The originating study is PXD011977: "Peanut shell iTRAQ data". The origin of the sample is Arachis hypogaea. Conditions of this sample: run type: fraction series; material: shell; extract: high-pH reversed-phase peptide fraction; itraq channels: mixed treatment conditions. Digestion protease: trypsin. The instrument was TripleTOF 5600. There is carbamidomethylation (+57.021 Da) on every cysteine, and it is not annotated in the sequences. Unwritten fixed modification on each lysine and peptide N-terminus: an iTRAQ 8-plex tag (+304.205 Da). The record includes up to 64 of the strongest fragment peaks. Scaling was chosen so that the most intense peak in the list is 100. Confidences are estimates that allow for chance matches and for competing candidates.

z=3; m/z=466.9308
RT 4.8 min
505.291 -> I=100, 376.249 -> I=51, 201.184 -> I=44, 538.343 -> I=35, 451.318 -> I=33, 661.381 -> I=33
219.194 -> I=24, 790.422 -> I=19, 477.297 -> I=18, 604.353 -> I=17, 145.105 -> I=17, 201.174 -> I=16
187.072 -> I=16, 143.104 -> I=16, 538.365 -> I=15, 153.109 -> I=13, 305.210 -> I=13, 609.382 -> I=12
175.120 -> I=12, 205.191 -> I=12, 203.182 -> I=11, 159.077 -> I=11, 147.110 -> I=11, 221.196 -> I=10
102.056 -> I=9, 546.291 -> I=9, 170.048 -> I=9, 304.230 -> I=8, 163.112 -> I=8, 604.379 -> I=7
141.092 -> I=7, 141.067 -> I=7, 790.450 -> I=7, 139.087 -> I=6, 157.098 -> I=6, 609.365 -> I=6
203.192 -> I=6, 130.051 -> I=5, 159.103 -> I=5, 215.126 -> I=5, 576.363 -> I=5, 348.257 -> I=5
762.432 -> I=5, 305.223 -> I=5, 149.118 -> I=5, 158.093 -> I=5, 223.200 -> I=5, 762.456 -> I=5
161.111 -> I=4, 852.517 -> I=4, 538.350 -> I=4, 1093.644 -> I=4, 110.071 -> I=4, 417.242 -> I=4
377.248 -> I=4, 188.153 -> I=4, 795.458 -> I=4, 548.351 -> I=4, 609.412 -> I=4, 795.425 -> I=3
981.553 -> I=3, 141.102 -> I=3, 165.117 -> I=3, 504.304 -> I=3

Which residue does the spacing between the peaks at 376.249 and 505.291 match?
Gap 129.042: glutamate (E), residue mass 129.043.

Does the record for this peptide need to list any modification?
None.

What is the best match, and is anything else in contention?
AEVGEASK (prob. 0.99)

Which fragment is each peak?
102.056 → E immonium
305.210 → intact tag
348.257 → a1
376.249 → b1
451.318 → y1
477.297 → a2
505.291 → b2
538.350 → y2
576.363 → a3
609.382 → y3
661.381 → b4
762.432 → a5
790.422 → b5
795.458 → y5

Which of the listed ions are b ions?
b1, b2, b4 and b5.

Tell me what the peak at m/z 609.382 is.
m/z 609.382 = y3; the last 3 residues (ASK), charge 1+.

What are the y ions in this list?
y1, y2, y3 and y5.